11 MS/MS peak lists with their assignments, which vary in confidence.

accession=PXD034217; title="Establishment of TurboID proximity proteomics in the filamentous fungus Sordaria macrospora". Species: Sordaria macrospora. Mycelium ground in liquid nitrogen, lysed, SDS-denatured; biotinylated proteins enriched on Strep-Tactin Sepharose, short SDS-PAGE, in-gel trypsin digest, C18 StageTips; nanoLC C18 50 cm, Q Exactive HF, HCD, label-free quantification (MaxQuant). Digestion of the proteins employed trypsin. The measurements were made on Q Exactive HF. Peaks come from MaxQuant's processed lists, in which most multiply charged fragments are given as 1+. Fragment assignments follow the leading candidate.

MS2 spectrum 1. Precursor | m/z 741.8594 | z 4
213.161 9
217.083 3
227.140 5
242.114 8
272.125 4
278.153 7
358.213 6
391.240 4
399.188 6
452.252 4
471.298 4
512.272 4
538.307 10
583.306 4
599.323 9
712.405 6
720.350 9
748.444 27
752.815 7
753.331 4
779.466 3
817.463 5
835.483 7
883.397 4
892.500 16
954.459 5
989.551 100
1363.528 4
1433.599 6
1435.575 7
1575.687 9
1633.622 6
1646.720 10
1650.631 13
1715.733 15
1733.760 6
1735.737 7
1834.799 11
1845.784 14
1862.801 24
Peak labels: {"b2+": 213.161, "internal SE": 217.083, "internal PGS": 242.114, "y2+": 278.153, "internal PIF": 358.213, "y3+": 391.240, "internal PGSPI": 452.252, "internal PIFI": 471.298, "y4+": 538.307, "internal PGSPIF": 599.323, "y6+": 748.444, "y7-H2O+": 817.463, "y7+": 835.483, "y8+": 892.500, "y9+": 989.551, "b12+": 1433.599, "b14+": 1575.687, "b15+": 1646.720, "b16-H2O+": 1715.733, "b16+": 1733.760, "b17-NH3+": 1845.784, "b17+": 1862.801}
Peptide candidates:
- VLSEDNFESLYNAAASEIPGSPIFIMK and a sodium ion in place of a proton (+21.982 Da), position not fixed by the fragments - 0.90
From protein: Biotin carboxylase (SMACR_09567, A0A8S8ZG96) | Residues: 257-283 | Organism: Sordaria macrospora

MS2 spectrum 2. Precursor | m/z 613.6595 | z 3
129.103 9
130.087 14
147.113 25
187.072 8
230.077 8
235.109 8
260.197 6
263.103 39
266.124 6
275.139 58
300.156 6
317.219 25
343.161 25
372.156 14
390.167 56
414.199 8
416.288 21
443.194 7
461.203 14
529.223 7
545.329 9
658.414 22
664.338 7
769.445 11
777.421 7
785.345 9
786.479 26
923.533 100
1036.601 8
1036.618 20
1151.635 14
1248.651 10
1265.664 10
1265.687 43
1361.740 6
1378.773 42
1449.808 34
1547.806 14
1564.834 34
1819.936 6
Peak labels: {"y1-H2O+": 129.103, "y1-NH3+": 130.087, "y1+": 147.113, "internal DA": 187.072, "internal ND": 230.077, "internal FD-CO": 235.109, "y2+": 260.197, "internal FD": 263.103, "internal HQ": 266.124, "b2+": 275.139, "internal DAL": 300.156, "y3+": 317.219, "internal LND": 343.161, "b3-H2O+": 372.156, "b3+": 390.167, "internal DALN": 414.199, "y4+": 416.288, "b4-H2O+": 443.194, "b4+": 461.203, "y5+": 545.329, "y6+": 658.414, "y7-NH3+": 769.445, "b7-H2O+": 785.345, "y7+": 786.479, "y8+": 923.533, "y9+": 1036.618, "y10+": 1151.635, "y11-NH3+": 1248.651, "y11+": 1265.687, "y12-NH3+": 1361.740, "y12+": 1378.773, "y13+": 1449.808, "y14-NH3+": 1547.806, "y14+": 1564.834}
Peptide candidates:
- (+27.99)-VFDALNDIHQLEVGIK - 0.80
- another sequence or form - 0.20

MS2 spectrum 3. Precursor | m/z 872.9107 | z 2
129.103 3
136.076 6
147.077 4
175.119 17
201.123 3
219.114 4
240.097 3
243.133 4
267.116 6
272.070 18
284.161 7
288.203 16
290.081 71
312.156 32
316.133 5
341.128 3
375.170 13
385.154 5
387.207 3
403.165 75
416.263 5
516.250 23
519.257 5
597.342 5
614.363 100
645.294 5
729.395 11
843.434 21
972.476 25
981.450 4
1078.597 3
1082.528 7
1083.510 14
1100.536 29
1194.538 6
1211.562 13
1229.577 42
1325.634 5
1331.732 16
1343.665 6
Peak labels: {"y1+": 175.119, "internal LE": 243.133, "b2-H2O+": 272.070, "y2+": 288.203, "b2+": 290.081, "a3+": 375.170, "b3-H2O+": 385.154, "internal C(+57.02)LL": 387.207, "b3+": 403.165, "y3+": 416.263, "b4+": 516.250, "y5-NH3+": 597.342, "y5+": 614.363, "b5+": 645.294, "y6+": 729.395, "y7+": 843.434, "y8+": 972.476, "y9-H2O+": 1082.528, "y9-NH3+": 1083.510, "y9+": 1100.536, "y10-H2O+": 1211.562, "y10+": 1229.577, "y11-NH3+": 1325.634}
Peptide candidates:
- (+27.99)-TC(+57.02)LLEQENDPTQLR - 0.85
- T(+27.99)C(+57.02)LLEQENDPTQLR - 0.05
These differ only in where the modification sits.
Formula: C71H117N21O28S | Calculated mass: 1743.8098 Da | Precursor error: -1.7 ppm | Bond coverage: 11 of 13 | From protein: Biotin carboxylase (SMACR_09567, A0A8S8ZG96) | Residues: 683-696 | Organism: Sordaria macrospora | Residues the ladder does not order: T1-C2, P10-T11

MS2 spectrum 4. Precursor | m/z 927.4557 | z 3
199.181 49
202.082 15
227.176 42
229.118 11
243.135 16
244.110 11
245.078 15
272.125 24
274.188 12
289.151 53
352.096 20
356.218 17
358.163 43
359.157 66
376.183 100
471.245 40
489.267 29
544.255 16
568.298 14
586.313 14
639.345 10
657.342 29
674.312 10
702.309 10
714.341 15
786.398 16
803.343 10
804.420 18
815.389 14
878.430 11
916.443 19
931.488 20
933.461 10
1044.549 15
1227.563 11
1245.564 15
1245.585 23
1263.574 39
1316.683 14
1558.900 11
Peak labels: {"a2+": 199.181, "internal SN": 202.082, "b2+": 227.176, "internal LD": 229.118, "internal LE": 243.135, "internal GW": 244.110, "internal ED": 245.078, "y2-NH3+": 272.125, "y2+": 289.151, "b3+": 356.218, "internal LDE": 358.163, "y3-NH3+": 359.157, "y3+": 376.183, "internal LDEL": 471.245, "y4+": 489.267, "b5-H2O+": 568.298, "b5+": 586.313, "b6+": 657.342, "b7-H2O+": 786.398, "b7+": 804.420, "b8+": 933.461, "b11-H2O+": 1245.564, "b11+": 1263.574}
Peptide candidates:
- LLETEAFEDNTITTGWLDELISNK(+27.99) - 0.40
- another sequence or form - 0.60

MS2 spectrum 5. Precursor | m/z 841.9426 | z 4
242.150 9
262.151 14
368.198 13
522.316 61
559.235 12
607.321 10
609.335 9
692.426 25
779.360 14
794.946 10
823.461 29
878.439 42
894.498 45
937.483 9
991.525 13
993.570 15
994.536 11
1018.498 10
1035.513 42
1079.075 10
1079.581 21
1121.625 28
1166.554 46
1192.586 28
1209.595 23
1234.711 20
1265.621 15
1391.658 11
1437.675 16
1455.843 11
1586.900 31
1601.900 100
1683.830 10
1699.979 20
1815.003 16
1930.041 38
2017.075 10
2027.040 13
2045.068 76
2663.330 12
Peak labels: {"b2+": 242.150, "y4+": 522.316, "b5+": 607.321, "internal PAAQLQ": 609.335, "y6+": 692.426, "y7+": 823.461, "y8+": 894.498, "y9+": 993.570, "b9+": 1035.513, "y10+": 1121.625, "b10+": 1166.554, "y11+": 1234.711, "b11+": 1265.621, "b13+": 1437.675, "y15+": 1601.900}
Peptide candidates:
- LQVEHPTTEMVS(+27.99)GVNLPAAQLQVAMGIPLHR - 0.40
- another sequence or form - 0.60

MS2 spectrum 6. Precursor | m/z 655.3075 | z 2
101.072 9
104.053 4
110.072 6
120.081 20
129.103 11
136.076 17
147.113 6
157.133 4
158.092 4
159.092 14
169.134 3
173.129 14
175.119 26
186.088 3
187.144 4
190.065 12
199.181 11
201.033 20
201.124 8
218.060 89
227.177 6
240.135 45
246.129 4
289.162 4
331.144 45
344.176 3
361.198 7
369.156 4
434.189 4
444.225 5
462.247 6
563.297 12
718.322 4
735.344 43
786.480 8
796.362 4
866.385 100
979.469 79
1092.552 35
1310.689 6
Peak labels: {"immonium M": 104.053, "y1-NH3+": 158.092, "immonium W": 159.092, "y1+": 175.119, "a2+": 190.065, "internal LL-CO": 199.181, "b2+": 218.060, "internal LL": 227.177, "b3+": 331.144, "y2-NH3+": 344.176, "y2+": 361.198, "b4+": 444.225, "y3+": 462.247, "y4+": 563.297, "y5-NH3+": 718.322, "y5+": 735.344, "y6+": 866.385, "y7+": 979.469, "y8+": 1092.552}
Peptide candidates:
- GC(+57.02)LLMD(+57.02)TTWR - 0.75
- another sequence or form - 0.25

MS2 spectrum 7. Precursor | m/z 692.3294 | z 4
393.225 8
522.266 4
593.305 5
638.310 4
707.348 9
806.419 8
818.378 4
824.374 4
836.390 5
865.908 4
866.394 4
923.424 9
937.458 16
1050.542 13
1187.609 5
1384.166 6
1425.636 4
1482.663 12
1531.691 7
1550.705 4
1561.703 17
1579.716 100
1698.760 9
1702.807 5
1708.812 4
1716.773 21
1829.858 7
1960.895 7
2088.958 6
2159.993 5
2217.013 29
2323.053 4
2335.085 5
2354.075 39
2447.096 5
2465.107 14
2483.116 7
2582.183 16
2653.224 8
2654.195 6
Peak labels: -
Peptide candidates: unassigned

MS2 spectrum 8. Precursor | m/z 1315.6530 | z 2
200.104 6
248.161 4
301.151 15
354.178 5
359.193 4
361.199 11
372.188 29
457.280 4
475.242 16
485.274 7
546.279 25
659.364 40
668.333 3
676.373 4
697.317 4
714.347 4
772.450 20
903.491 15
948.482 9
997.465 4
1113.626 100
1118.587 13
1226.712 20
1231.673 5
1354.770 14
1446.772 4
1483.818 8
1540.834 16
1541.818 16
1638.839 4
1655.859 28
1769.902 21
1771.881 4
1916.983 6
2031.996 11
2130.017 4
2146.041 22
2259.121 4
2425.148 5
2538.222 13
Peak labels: {"internal AQ": 200.104, "b3+": 301.151, "b4-H2O+": 354.178, "y2+": 361.199, "b4+": 372.188, "a5+": 457.280, "y3+": 475.242, "b5+": 485.274, "y4+": 546.279, "y5+": 659.364, "b7-NH3+": 697.317, "b7+": 714.347, "y6+": 772.450, "y7+": 903.491, "y9+": 1113.626, "y10+": 1226.712, "y11+": 1354.770, "y12+": 1483.818, "y13+": 1540.834, "y14-NH3+": 1638.839, "y14+": 1655.859, "y15+": 1769.902, "y16+": 1916.983, "y17+": 2031.996, "y18+": 2146.041, "y19+": 2259.121}
Peptide candidates:
- TAQAINDFNN(+0.98)GEQLPLMILANWR - 0.95
Formula: C116H180N32O36S | Calculated mass: 2629.2959 Da | Precursor error: -1.7 ppm | Bond coverage: 18 of 22 | From protein: Biotin carboxylase (SMACR_09567, A0A8S8ZG96) | Residues: 1955-1977 | Organism: Sordaria macrospora | Residues the ladder does not order: T1-Q3, P15-L16, W22-R23

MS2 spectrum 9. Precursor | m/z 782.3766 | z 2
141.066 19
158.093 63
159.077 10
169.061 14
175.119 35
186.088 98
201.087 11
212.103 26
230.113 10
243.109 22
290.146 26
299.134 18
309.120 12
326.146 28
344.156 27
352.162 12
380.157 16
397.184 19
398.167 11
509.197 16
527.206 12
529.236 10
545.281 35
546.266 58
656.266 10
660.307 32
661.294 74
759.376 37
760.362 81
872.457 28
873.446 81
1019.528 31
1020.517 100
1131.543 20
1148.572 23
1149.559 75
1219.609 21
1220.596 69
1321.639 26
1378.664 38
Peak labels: {"internal GT-H2O": 141.066, "a2+": 158.093, "internal GT": 159.077, "b2-NH3+": 169.061, "y1+": 175.119, "b2+": 186.088, "internal AE": 201.087, "internal AGT-H2O": 212.103, "internal AGT": 230.113, "b3+": 243.109, "y2+": 290.146, "b4-H2O+": 326.146, "b4+": 344.156, "b5-H2O+": 397.184, "b5-NH3+": 398.167, "b6-NH3+": 527.206, "y4-NH3+": 529.236, "y4+": 546.266, "y5+": 661.294, "y6+": 760.362, "y7+": 873.446, "y8+": 1020.517, "y9-H2O+": 1131.543, "y9+": 1149.559, "y10+": 1220.596, "y11+": 1321.639, "y12+": 1378.664}
Peptide candidates:
- NAGTAEFLVDQQN(+0.98)R - 0.95
Formula: C65H102N20O25 | Calculated mass: 1562.7325 Da | Precursor error: +3.9 ppm | Bond coverage: 11 of 13 | From protein: Pyruvate carboxylase (SMACR_05967, A0A8S8ZUM7) | Residues: 293-306 | Organism: Sordaria macrospora | Residues the ladder does not order: N1-A2

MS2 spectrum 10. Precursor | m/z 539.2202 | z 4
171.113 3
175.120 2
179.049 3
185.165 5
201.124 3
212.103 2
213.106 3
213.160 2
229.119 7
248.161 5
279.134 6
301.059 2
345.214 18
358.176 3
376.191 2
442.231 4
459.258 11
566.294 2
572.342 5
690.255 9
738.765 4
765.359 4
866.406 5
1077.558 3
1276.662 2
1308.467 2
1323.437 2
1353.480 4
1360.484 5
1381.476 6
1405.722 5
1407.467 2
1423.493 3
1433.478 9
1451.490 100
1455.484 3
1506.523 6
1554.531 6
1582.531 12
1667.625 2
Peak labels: {"internal TV": 201.124, "internal NP": 212.103, "y2+": 248.161, "y3+": 345.214, "y4-NH3+": 442.231, "y4+": 459.258, "y5+": 572.342, "a14+": 1423.493, "b14-H2O+": 1433.478, "b14+": 1451.490, "a15+": 1554.531, "b15+": 1582.531}
Peptide candidates:
- AGGVC(+57.02)EGTVC(+57.02)YSGDMLNPTK and a calcium ion in place of two protons (+37.947 Da), position not fixed by the fragments - 0.40
- another sequence or form - 0.60

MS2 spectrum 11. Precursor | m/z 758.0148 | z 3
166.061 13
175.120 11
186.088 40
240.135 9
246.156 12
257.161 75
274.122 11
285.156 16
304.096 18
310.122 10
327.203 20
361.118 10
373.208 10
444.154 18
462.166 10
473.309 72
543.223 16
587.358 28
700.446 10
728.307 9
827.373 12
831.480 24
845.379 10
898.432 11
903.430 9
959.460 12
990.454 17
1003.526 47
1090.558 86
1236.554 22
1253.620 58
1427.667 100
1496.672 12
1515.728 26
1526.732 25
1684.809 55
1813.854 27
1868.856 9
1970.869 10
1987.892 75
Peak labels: {"b3+": 186.088, "a4+": 257.161, "b4+": 285.156, "internal GDM": 304.096, "internal PTK": 327.203, "y4+": 473.309, "y5+": 587.358, "y7+": 831.480, "y9+": 1003.526, "y10+": 1090.558, "y11+": 1253.620}
Peptide candidates:
- AGGVC(+57.02)EGT(+27.99)VC(+57.02)YSGDMLNPTKK - 0.35
- another sequence or form - 0.65